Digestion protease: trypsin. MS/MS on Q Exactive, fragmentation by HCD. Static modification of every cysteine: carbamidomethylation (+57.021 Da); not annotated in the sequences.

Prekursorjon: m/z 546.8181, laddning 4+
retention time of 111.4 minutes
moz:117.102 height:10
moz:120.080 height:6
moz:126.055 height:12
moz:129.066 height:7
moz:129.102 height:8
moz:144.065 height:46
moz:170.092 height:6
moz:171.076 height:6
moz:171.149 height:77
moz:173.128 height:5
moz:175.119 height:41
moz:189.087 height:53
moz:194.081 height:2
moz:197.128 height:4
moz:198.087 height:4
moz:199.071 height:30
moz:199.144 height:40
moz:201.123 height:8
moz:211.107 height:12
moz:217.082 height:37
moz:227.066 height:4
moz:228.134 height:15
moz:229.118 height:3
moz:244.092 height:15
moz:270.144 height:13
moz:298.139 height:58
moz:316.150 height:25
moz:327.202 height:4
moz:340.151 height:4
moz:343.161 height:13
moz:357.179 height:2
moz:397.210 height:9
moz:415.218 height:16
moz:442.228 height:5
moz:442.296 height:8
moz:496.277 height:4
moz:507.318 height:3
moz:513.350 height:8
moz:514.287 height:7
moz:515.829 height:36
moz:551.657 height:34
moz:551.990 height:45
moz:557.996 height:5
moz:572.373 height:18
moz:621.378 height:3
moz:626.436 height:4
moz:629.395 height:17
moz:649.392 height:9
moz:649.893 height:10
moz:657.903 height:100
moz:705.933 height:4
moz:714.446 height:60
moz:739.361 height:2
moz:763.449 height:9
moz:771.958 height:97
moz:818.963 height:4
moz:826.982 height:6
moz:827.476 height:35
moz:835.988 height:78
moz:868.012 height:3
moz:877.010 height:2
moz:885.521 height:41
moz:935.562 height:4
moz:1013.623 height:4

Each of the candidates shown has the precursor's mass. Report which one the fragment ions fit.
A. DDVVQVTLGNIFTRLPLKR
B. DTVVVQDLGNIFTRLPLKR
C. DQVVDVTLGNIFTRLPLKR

Choice B, DTVVVQDLGNIFTRLPLKR. b and y ions matched to peaks: 9 for A, 16 for B and 12 for C.

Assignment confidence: 99%
Ions assigned:
| m/z | ion |
|---|---|
| 120.080 | immonium F |
| 171.149 | internal VV-CO |
| 173.128 | internal TV-CO |
| 175.119 | y1 |
| 189.087 | a2 |
| 199.071 | b2-H2O |
| 199.144 | internal VV |
| 201.123 | internal TV |
| 217.082 | b2 |
| 228.134 | internal VQ |
| 229.118 | internal DL |
| 244.092 | internal QD |
| 298.139 | b3-H2O |
| 316.150 | b3 |
| 327.202 | internal VVQ |
| 343.161 | internal VQD |
| 357.179 | internal QDL |
| 397.210 | b4-H2O |
| 415.218 | b4 |
| 442.228 | internal VVQD |
| 442.296 | y7 2+ |
| 496.277 | b5-H2O |
| 507.318 | y8-NH3 2+ |
| 513.350 | y4 |
| 514.287 | b5 |
| 515.829 | y8 2+ |
| 572.373 | y9 2+ |
| 626.436 | y5 |
| 629.395 | y10 2+ |
| 649.392 | y11-NH3 2+ |
| 649.893 | y11-NH3 2+ M+1 |
| 657.903 | y11 2+ |
| 705.933 | y12-NH3 2+ |
| 714.446 | y12 2+ |
| 739.361 | b7-H2O |
| 763.449 | y13-NH3 2+ |
| 771.958 | y13 2+ |
| 826.982 | y14-H2O 2+ |
| 827.476 | y14-NH3 2+ |
| 835.988 | y14 2+ |
| 877.010 | y15-NH3 2+ |
| 885.521 | y15 2+ |
| 1013.623 | y8-NH3 |